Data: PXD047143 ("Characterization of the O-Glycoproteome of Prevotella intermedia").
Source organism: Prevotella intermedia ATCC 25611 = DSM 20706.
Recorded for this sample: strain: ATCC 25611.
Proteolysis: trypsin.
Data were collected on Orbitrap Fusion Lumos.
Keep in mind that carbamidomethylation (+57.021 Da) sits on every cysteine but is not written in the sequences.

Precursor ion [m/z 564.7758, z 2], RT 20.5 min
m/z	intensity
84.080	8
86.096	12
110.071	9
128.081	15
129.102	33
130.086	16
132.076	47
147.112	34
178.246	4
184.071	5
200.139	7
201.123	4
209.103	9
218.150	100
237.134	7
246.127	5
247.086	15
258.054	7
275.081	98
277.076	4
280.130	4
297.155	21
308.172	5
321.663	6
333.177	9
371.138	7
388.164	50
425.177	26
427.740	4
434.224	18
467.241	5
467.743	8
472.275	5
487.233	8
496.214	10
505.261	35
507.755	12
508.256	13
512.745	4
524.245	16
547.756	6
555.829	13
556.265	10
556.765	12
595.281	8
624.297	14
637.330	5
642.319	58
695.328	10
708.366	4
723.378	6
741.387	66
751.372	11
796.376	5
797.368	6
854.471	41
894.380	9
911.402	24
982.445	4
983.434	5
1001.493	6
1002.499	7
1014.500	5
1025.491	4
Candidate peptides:
1. NCIVHATDAK: near certain, 99%
Chemical formula: C46H77N15O16S
Calculated mass: 1127.5393 Da
Mass error: -2.0 ppm
Share of listed intensity explained: 78%
Fragment matches:
84.080	8	imm(K-NH3)
86.096	12	imm(L/I)
110.071	9	imm(H)
128.081	15	unassigned
129.102	33	y1-H2O
130.086	16	y1-NH3
132.076	47	unassigned
147.112	34	y1
178.246	4	unassigned
184.071	5	unassigned
200.139	7	y2-H2O
201.123	4	y2-NH3
209.103	9	internal HA
218.150	100	y2
237.134	7	internal VH
246.127	5	unassigned
247.086	15	a2
258.054	7	b2-NH3
275.081	98	b2
277.076	4	unassigned
280.130	4	unassigned
297.155	21	unassigned
308.172	5	internal VHA
321.663	6	y6++
333.177	9	y3
371.138	7	b3-NH3
388.164	50	b3
425.177	26	internal HATD
427.740	4	y8++
434.224	18	y4
467.241	5	unassigned
467.743	8	unassigned
472.275	5	unassigned
487.233	8	b4
496.214	10	unassigned
505.261	35	y5
507.755	12	y9++
508.256	13	y9++ isotope
512.745	4	unassigned
524.245	16	unassigned
547.756	6	unassigned
555.829	13	unassigned
556.265	10	prec-NH3++
556.765	12	prec-NH3++ isotope
595.281	8	unassigned
624.297	14	b5
637.330	5	unassigned
642.319	58	y6
695.328	10	b6
708.366	4	unassigned
723.378	6	y7-H2O
741.387	66	y7
751.372	11	unassigned
796.376	5	b7
797.368	6	unassigned
854.471	41	y8
894.380	9	b8-NH3
911.402	24	b8
982.445	4	b9
983.434	5	unassigned
1001.493	6	unassigned
1002.499	7	unassigned
1014.500	5	y9
1025.491	4	unassigned